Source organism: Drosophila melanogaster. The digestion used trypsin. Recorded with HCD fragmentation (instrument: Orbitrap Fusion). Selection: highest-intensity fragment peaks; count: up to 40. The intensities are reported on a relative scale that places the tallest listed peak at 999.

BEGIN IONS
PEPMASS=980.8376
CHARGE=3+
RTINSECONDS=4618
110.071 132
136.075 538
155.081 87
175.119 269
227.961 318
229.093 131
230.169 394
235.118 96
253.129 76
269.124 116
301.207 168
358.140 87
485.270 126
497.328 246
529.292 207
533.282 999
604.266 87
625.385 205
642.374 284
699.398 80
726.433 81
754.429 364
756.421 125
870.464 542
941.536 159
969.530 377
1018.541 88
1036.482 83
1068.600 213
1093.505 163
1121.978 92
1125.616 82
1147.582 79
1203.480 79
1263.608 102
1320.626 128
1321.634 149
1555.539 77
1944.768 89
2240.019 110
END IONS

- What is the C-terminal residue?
  Arginine (R).

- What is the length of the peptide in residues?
  29 residues long.

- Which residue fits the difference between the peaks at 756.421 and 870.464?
  The gap is 114.043, which matches asparagine (N), residue mass 114.043.

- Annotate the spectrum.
  y1 +R 175.12
y4 +PFN 533.28
y8 1036.48
y9 +G 1093.51
y11 +GL 1263.61
y12 +G 1320.63
b1 +(tmt)-A 301.21
b5 529.29
b6 +L 642.37
b7 +G 699.40
b8 +G 756.42
b9 +N 870.46
b10 +V 969.53
b11 +V 1068.60
b12 +G 1125.62
a10 941.54
internal GP 155.08
internal NN 229.09
internal PGN 269.12
Imm-Y 136.08
cleaved tag 230.17
y12 isotope 1321.63

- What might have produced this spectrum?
  - (tmt)-AGGGGLGGNVVGPGNNLGGLGPQYDPFNR, probability 99%